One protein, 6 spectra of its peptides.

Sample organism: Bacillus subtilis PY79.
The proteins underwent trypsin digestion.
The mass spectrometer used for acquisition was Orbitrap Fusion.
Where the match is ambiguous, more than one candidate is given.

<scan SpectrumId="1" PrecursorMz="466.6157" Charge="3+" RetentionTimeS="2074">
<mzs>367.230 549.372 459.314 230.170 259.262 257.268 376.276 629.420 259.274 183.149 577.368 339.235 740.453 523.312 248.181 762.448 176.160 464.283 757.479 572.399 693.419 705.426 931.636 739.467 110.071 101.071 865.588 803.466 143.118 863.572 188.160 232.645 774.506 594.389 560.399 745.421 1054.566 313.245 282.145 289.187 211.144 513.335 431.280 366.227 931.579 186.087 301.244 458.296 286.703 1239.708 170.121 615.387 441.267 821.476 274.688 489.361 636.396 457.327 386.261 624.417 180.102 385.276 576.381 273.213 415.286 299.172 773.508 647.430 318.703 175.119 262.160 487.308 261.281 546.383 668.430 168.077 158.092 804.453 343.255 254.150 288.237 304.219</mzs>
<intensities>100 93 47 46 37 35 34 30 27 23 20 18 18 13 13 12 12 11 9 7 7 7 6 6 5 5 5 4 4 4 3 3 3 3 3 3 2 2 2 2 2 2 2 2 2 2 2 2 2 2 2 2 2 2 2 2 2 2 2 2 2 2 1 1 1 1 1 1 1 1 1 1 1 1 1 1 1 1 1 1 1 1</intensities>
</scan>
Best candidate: (tmt)-HPIQGLM(ox)K(tmt) (99%)
Marked peaks: 101.071 -> imm. Q; 110.071 -> imm. H; 158.092 -> QG-CO internal; 183.149 -> PI-CO internal; 186.087 -> QG internal; 211.144 -> PI internal; 230.170 -> whole tag; 232.645 -> b2++; 262.160 -> y2++; 286.703 -> y3-CH4SO++; 289.187 -> b3++; 299.172 -> IQG internal; 318.703 -> y3++; 339.235 -> a1; 367.230 -> b1; 376.276 -> y1; 459.314 -> y2-CH4SO; 464.283 -> b2; 523.312 -> y2; 549.372 -> a3; 572.399 -> y3-CH4SO; 577.368 -> b3; 629.420 -> y4-CH4SO; 636.396 -> y3; 693.419 -> y4; 705.426 -> b4; 745.421 -> b5-NH3; 757.479 -> y5-CH4SO; 762.448 -> b5; 804.453 -> y5-NH3; 821.476 -> y5

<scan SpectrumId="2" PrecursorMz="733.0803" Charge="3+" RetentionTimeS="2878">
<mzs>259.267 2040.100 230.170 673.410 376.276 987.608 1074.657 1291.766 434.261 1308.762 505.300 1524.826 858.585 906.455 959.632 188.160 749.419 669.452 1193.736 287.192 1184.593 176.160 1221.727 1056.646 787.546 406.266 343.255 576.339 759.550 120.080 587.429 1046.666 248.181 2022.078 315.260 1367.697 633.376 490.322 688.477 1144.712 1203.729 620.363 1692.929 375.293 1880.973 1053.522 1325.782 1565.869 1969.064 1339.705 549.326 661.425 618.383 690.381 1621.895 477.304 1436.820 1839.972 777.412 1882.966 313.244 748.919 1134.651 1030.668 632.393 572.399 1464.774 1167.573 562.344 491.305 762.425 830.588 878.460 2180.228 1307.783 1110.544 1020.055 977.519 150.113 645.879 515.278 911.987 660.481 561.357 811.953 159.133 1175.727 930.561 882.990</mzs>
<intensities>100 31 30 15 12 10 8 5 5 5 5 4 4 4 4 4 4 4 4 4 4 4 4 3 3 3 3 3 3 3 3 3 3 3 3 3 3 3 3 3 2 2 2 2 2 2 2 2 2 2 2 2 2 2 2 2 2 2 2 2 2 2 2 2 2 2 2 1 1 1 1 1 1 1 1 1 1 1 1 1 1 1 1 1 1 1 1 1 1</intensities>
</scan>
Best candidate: (tmt)-GFAAGGSEFGGK(tmt)PAEK(tmt) (99%)
Marked peaks: 120.080 -> imm. F; 230.170 -> whole tag; 287.192 -> b1; 376.276 -> y1; 406.266 -> a2; 434.261 -> b2; 477.304 -> a3; 505.300 -> b3; 576.339 -> b4; 673.410 -> y4; 690.381 -> b6; 749.419 -> a7; 777.412 -> b7; 878.460 -> a8; 906.455 -> b8; 1030.668 -> y5; 1053.522 -> b9; 1110.544 -> b10; 1144.712 -> y7; 1167.573 -> b11; 1524.826 -> b12; 1692.929 -> b14

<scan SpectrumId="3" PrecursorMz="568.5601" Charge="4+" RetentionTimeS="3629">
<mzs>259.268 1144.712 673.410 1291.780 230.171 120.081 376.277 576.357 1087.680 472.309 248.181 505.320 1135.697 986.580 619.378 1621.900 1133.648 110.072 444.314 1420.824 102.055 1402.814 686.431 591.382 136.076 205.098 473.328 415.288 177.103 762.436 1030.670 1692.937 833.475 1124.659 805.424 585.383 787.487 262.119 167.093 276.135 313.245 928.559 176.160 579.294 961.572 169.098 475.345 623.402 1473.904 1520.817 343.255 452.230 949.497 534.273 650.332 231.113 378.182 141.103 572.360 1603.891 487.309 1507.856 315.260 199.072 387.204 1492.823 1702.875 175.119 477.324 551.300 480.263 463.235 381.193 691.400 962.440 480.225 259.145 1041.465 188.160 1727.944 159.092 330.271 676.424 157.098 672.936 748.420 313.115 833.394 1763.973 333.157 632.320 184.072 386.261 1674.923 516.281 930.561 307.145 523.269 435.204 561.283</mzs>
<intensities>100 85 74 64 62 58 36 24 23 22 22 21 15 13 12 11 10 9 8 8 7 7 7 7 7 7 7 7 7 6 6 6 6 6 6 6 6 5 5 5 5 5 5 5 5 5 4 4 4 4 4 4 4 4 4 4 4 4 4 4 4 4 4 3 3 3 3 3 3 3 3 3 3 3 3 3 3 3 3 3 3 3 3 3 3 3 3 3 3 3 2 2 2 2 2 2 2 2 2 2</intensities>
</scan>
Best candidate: VGFGFAAGGSEFGGK(tmt)PAEK(tmt) (99%)
Marked peaks: 102.055 -> imm. E; 120.081 -> imm. F; 141.103 -> PA-CO internal; 157.098 -> b2; 169.098 -> PA internal; 177.103 -> GF-CO internal; 205.098 -> GF internal; 230.171 -> whole tag; 262.119 -> GFG internal; 276.135 -> GFA internal; 376.277 -> y1; 415.288 -> GK(tmt) internal; 472.309 -> GGK(tmt) internal; 487.309 -> y2-H2O; 505.320 -> y2; 551.300 -> a6; 561.283 -> b6-H2O; 576.357 -> y3; 579.294 -> b6; 619.378 -> FGGK(tmt) internal; 632.320 -> b7-H2O; 650.332 -> b7; 673.410 -> y4; 833.394 -> b10-H2O; 962.440 -> b11-H2O; 1030.670 -> y5; 1144.712 -> y7; 1291.780 -> y8; 1402.814 -> y9-H2O; 1420.824 -> y9; 1507.856 -> y10; 1603.891 -> y12-H2O; 1621.900 -> y12; 1674.923 -> y13-H2O; 1692.937 -> y13; 1763.973 -> y14

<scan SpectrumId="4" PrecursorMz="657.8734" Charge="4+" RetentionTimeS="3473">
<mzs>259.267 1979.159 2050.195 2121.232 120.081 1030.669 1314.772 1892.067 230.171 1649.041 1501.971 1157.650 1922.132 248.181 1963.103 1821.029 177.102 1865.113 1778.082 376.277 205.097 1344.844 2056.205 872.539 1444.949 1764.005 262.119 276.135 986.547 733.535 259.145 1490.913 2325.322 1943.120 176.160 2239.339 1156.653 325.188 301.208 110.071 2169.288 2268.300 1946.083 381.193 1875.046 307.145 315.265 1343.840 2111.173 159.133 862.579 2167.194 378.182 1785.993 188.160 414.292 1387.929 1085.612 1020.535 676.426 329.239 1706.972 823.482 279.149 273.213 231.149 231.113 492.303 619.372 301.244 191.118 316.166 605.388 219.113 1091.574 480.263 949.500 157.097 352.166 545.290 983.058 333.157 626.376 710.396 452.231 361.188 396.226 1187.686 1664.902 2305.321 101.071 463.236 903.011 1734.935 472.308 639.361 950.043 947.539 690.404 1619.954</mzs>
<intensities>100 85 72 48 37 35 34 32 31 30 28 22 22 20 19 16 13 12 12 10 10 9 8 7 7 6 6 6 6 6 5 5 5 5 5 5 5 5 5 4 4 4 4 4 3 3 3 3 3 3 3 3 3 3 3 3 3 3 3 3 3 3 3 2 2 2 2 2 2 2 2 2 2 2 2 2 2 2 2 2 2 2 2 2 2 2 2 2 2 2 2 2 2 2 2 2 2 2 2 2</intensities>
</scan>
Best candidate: VGFGFAAGGSEFGGK(tmt)PAEK(tmt)K(tmt) (99%)
Marked peaks: 120.081 -> imm. F; 157.097 -> b2; 177.102 -> GF-CO internal; 191.118 -> FA-CO internal; 205.097 -> GF internal; 219.113 -> FA internal; 230.171 -> whole tag; 262.119 -> GFG internal; 276.135 -> GFA internal; 352.166 -> FGF internal; 361.188 -> b4; 376.277 -> y1; 472.308 -> GGK(tmt) internal; 733.535 -> y2; 862.579 -> y3; 1030.669 -> y5; 1387.929 -> y6; 1444.949 -> y7; 1501.971 -> y8; 1649.041 -> y9; 1778.082 -> y10; 1865.113 -> y11; 1922.132 -> y12; 1979.159 -> y13; 2050.195 -> y14; 2121.232 -> y15; 2268.300 -> y16; 2325.322 -> y17

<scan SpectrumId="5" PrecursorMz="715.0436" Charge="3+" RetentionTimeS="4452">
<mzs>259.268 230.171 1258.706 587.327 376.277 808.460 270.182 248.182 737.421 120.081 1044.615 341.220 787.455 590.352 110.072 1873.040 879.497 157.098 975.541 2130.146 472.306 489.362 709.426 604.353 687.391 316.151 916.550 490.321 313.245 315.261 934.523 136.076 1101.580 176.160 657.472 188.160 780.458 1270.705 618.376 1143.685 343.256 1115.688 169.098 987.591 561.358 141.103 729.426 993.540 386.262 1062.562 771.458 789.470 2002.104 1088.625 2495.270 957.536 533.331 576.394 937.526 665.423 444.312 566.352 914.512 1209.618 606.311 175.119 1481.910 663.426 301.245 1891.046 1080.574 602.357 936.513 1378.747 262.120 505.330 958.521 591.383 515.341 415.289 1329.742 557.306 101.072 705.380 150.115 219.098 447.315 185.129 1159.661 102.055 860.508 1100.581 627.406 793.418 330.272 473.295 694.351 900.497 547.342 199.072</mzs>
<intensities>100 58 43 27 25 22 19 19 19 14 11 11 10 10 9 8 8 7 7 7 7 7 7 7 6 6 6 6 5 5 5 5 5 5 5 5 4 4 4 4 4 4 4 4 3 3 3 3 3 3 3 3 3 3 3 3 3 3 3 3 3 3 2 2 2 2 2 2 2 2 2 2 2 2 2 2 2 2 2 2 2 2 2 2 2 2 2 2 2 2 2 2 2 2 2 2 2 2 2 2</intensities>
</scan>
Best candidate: (tmt)-VGFGFAAGGSEFGGK(tmt)PAE (99%)
Marked peaks: 102.055 -> imm. E; 120.081 -> imm. F; 219.098 -> y2; 230.171 -> whole tag; 301.245 -> a1; 316.151 -> y3; 386.262 -> b2; 533.331 -> b3; 590.352 -> b4; 709.426 -> a5; 737.421 -> b5; 787.455 -> y6; 808.460 -> b6; 879.497 -> b7; 934.523 -> y7; 936.513 -> b8; 993.540 -> b9; 1062.562 -> b10-H2O; 1080.574 -> b10; 1209.618 -> b11

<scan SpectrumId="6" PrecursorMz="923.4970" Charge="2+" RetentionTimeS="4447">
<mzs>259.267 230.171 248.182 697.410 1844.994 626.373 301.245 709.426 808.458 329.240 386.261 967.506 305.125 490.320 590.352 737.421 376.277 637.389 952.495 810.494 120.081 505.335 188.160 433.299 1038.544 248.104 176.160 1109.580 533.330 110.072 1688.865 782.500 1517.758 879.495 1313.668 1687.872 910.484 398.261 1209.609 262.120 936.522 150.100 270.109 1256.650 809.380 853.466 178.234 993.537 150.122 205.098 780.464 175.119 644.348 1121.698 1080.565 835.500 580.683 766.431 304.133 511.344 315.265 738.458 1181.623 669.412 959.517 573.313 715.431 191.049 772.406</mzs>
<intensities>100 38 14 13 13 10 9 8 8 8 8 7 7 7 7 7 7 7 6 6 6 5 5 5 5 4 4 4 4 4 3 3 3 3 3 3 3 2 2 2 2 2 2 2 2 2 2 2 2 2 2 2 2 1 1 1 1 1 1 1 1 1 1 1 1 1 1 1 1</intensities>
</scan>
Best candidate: (tmt)-VGFGFAAGGSEFGGK(tmt) (99%)
Marked peaks: 120.081 -> imm. F; 230.171 -> whole tag; 262.120 -> GFG internal; 301.245 -> a1; 329.240 -> b1; 376.277 -> y1; 386.261 -> b2; 433.299 -> y2; 490.320 -> y3; 505.335 -> a3; 533.330 -> b3; 590.352 -> b4; 637.389 -> y4; 709.426 -> a5; 737.421 -> b5; 766.431 -> y5; 780.464 -> a6; 808.458 -> b6; 853.466 -> y6; 879.495 -> b7; 910.484 -> y7; 936.522 -> b8; 967.506 -> y8; 993.537 -> b9; 1038.544 -> y9; 1080.565 -> b10; 1109.580 -> y10; 1181.623 -> a11; 1209.609 -> b11; 1256.650 -> y11; 1313.668 -> y12; 1517.758 -> y14

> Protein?
Uncharacterized spore protein YtfJ (ytfJ, O34806).

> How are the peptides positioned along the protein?
HPIQGLMK (4-11), VGFGFAAGGSEFGGK (45-59), VGFGFAAGGSEFGGKPAE (45-62), VGFGFAAGGSEFGGKPAEK (45-63), VGFGFAAGGSEFGGKPAEKK (45-64), GFAAGGSEFGGKPAEK (48-63).

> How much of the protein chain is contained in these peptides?
Covered residues: 28/151 (19%).